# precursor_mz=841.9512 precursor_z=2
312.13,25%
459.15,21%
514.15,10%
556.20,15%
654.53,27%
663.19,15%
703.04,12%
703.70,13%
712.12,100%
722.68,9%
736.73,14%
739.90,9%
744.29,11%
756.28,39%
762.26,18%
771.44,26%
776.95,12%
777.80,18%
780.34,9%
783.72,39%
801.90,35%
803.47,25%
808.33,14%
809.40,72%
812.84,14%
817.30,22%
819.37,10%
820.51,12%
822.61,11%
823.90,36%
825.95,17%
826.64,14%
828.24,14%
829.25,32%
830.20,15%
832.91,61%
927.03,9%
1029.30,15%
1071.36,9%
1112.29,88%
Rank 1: (tmt)-SLGS(ph)SADLELLLR [0.70]; else (tmt)-S(ph)LGSSADLELLLR [0.15]; else (tmt)-SLGSS(ph)ADLELLLR [0.05]
The doubt is over which residue is modified.
Observed mass: 1681.888 Da
Peak assignments under the best match:
459.15	a3+
514.15	y4+
556.20	b4-H3PO4+
654.53	b4+
756.28	y6+
829.25	b7-H3PO4+
830.20	b7-H3PO4+ iso1
832.91	precursor-H2O++
1071.36	b9-H3PO4+

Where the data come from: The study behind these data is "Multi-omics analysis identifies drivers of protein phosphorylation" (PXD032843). Organism(s): Mus musculus. Recorded for this sample: strain: Collaborative Cross strains (mixed in multiplex); material: liver; treatment: fasted 6 hours; extract: Fe-NTA phosphopeptide enrichment; multiplexed samples: male and female mice of 58 Collaborative Cross strains plus pooled reference. Protease for the digest: trypsin. Fragmented using CID. Fragment masses are of low resolution, good to about 0.5 m/z.